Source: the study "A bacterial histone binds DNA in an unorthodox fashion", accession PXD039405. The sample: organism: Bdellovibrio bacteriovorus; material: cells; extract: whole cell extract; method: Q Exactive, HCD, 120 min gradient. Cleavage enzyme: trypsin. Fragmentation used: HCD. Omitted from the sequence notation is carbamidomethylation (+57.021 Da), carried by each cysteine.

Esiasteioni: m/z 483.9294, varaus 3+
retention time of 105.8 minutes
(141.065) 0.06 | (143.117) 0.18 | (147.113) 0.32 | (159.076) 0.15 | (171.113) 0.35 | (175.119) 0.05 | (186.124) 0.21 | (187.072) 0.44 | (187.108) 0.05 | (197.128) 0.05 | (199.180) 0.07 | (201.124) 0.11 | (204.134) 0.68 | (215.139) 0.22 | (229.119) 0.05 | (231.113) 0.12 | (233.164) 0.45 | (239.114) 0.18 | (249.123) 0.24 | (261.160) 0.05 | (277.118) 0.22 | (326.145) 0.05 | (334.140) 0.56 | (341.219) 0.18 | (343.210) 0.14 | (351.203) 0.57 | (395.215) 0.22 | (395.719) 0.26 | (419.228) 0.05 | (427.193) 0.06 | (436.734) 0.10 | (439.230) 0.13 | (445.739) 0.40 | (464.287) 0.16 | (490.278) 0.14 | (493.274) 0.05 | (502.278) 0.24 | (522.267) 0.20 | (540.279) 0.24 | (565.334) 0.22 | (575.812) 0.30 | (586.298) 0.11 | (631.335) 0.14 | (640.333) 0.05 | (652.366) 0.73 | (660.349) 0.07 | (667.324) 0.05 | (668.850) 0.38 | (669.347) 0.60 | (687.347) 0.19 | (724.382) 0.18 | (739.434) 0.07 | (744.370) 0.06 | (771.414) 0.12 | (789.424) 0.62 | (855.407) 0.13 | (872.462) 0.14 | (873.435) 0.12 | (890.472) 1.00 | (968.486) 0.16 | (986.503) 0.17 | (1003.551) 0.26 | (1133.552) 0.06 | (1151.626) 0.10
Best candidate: LGEFITHSTLFGK
Certainty: almost certain
Competing matches: n/a
Precursor error: +0.0 ppm | Bonds covered: 12 of 12 | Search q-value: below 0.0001 | Source protein: Type 2 DNA topoisomerase 6 subunit B (top6B, Q6MJB6) | Location: 240-252 | Organism: Bdellovibrio bacteriovorus | Order taken from the database: none
Fragment assignments:
(141.065) 0.06 <unknown> | (143.117) 0.18 <a2> | (147.113) 0.32 <y1> | (159.076) 0.15 <int. GE-CO> | (171.113) 0.35 <b2> | (175.119) 0.05 <unknown> | (186.124) 0.21 <y2-H2O> | (187.072) 0.44 <int. GE> | (187.108) 0.05 <y2-NH3> | (197.128) 0.05 <int. IT-H2O> | (199.180) 0.07 <unknown> | (201.124) 0.11 <unknown> | (204.134) 0.68 <y2> | (215.139) 0.22 <int. IT> | (229.119) 0.05 <unknown> | (231.113) 0.12 <unknown> | (233.164) 0.45 <int. FI-CO> | (239.114) 0.18 <int. TH> | (249.123) 0.24 <int. EF-CO> | (261.160) 0.05 <int. FI> | (277.118) 0.22 <int. EF> | (326.145) 0.05 <int. THS> | (334.140) 0.56 <int. GEF> | (341.219) 0.18 <unknown> | (343.210) 0.14 <unknown> | (351.203) 0.57 <y3> | (395.215) 0.22 <y7^2> | (395.719) 0.26 <unknown> | (419.228) 0.05 <int. TLFG> | (427.193) 0.06 <int. THST> | (436.734) 0.10 <y8-H2O^2> | (439.230) 0.13 <int. ITHS> | (445.739) 0.40 <y8^2> | (464.287) 0.16 <y4> | (490.278) 0.14 <unknown> | (493.274) 0.05 <y9-H2O^2> | (502.278) 0.24 <y9^2> | (522.267) 0.20 <unknown> | (540.279) 0.24 <unknown> | (565.334) 0.22 <y5> | (575.812) 0.30 <y10^2> | (586.298) 0.11 <unknown> | (631.335) 0.14 <y11-H2O^2> | (640.333) 0.05 <y11^2> | (652.366) 0.73 <y6> | (660.349) 0.07 <unknown> | (667.324) 0.05 <unknown> | (668.850) 0.38 <y12^2> | (669.347) 0.60 <y12^2 iso1> | (687.347) 0.19 <unknown> | (724.382) 0.18 <unknown> | (739.434) 0.07 <unknown> | (744.370) 0.06 <unknown> | (771.414) 0.12 <y7-H2O> | (789.424) 0.62 <y7> | (855.407) 0.13 <unknown> | (872.462) 0.14 <y8-H2O> | (873.435) 0.12 <y8-NH3> | (890.472) 1.00 <y8> | (968.486) 0.16 <b9-H2O> | (986.503) 0.17 <b9> | (1003.551) 0.26 <y9> | (1133.552) 0.06 <unknown> | (1151.626) 0.10 <unknown>